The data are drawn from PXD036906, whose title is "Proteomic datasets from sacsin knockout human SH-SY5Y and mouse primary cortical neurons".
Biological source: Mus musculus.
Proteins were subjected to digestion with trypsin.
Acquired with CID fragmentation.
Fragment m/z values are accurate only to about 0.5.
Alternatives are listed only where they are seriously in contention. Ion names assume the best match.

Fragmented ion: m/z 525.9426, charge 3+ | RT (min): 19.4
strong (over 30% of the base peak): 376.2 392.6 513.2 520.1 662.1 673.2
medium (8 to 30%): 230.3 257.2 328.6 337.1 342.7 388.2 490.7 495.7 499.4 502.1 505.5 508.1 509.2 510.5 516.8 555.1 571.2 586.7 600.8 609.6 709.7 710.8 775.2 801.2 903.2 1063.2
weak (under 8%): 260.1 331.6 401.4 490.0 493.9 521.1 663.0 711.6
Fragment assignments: y2²⁺ (257.2), b5²⁺ (331.6), y3²⁺ (337.1), y1 (376.2), b6²⁺ (388.2), b4 (502.1), y2 (513.2), precursor-H2O³⁺ (520.1), b9²⁺ (600.8), b5 (662.1), b5 isotope (663.0), y3 (673.2), b6 (775.2), y4 (801.2), b7 (903.2)
Putative peptide: [TMT6plex]-GSGAC[Carbamidomethyl]IQC[Carbamidomethyl]HK[TMT6plex] [almost certain]
Formula: C59[13C]8H112N18[15N]2O19S2; Mass error: -0.2 ppm; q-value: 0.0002; Source protein: Peregrin (Brpf1, B2RRD7); Neutral mass: 1574.806 Da